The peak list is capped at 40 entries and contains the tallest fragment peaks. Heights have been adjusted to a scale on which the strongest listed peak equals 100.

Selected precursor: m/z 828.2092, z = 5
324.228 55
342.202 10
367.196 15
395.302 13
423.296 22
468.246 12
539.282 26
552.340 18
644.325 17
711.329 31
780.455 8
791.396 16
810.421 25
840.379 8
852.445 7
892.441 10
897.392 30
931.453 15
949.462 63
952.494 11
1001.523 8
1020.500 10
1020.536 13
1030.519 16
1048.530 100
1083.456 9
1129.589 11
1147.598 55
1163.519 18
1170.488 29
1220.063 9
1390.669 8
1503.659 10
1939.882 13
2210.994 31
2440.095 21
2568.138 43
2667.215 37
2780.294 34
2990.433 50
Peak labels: 324.23 int(PIL), 342.20 int(LVE), 367.20 y(3)+, 423.30 int(VPIL), 468.25 y(4)+, 539.28 y(5)+, 552.34 int(PILVE), 644.33 b(6)+, 711.33 y(7)+, 791.40 b(7)+, 840.38 y(8)+, 892.44 b(8)+, 897.39 y(9)+, 931.45 b(9)-H2O+, 949.46 b(9)+, 1020.54 a(10)+, 1048.53 b(10)+, 1083.46 y(11)+, 1129.59 b(11)-H2O+, 1147.60 b(11)+, 1163.52 y(23)++, 1170.49 y(12)+, 1220.06 y(24)++, 1390.67 y(27)++, 1503.66 y(15)+, 1939.88 y(19)+, 2210.99 y(22)+, 2568.14 y(25)+, 2667.22 y(26)+, 2780.29 y(27)+, 2990.43 y(29)+
ID: SKGEELFTGVVPILVELDGDVNGHKFSVSGEGEGDATYGK
Confidence: 0.99
Modifications: none | Calculated monoisotopic mass: 4136.0226 Da | Precursor mass error: -3.1 ppm | Intensity explained: 87% | Protein's organism: Aequorea victoria | Order not shown by the fragments: S1-L6, P12-I13, G19-V21, N22-K25, F26-V28, G30-E31, G34-D35, Y38-K40

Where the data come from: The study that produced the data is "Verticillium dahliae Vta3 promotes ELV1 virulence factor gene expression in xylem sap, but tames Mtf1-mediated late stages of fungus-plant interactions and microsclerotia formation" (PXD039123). Species: Verticillium dahliae JR2. Recorded for this sample: strain: JR2; material: mycelium; medium: potato dextrose medium; time: 5 days growth; extract: GFP-Trap pull-down eluate. Digestion: trypsin. What were the spectra measured on? Q Exactive HF. Charge deconvolution was applied to those fragments whose charge was readable.